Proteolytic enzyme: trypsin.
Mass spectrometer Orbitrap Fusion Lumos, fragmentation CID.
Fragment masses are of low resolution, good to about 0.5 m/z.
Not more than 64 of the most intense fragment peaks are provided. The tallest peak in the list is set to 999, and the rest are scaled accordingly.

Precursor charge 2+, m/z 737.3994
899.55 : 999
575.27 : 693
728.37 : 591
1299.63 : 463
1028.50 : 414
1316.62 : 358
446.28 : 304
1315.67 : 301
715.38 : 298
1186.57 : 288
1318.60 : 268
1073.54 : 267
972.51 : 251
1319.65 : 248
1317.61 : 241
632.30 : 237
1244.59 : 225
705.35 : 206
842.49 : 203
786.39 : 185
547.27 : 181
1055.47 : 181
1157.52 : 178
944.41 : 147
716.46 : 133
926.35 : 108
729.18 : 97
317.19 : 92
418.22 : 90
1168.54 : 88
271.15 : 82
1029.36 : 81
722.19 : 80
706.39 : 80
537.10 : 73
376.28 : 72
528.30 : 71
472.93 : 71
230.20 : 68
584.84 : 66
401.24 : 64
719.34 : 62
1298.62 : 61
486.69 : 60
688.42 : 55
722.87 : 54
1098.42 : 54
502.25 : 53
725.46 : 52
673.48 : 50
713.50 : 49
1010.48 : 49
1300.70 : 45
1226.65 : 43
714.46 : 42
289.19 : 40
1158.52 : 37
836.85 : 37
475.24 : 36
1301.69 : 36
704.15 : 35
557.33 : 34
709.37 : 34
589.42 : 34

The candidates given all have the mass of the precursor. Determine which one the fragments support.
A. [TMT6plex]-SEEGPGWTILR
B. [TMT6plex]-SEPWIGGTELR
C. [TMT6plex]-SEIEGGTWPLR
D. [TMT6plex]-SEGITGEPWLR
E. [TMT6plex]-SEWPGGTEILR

Best fit: A
In terms of matched b and y ions, the counts are 17 for A, 11 for B, 9 for C, 7 for D and 14 for E.

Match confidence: 99%
Labelled peaks:
| m/z | ion |
|---|---|
| 271.15 | y2-NH3 |
| 289.19 | a1 |
| 317.19 | b1 |
| 401.24 | y3 |
| 418.22 | a2 |
| 446.28 | b2 |
| 502.25 | y4 |
| 547.27 | a3 |
| 557.33 | b3-H2O |
| 575.27 | b3 |
| 632.30 | b4 |
| 688.42 | y5 |
| 728.37 | prec-H2O++ |
| 786.39 | b6 |
| 842.49 | y7 |
| 899.55 | y8 |
| 972.51 | b7 |
| 1010.48 | y9-H2O |
| 1028.50 | y9 |
| 1029.36 | y9 13C |
| 1055.47 | b8-H2O |
| 1073.54 | b8 |
| 1157.52 | y10 |
| 1158.52 | y10 13C |
| 1168.54 | b9-H2O |
| 1186.57 | b9 |
| 1299.63 | b10 |
| 1300.70 | b10 13C |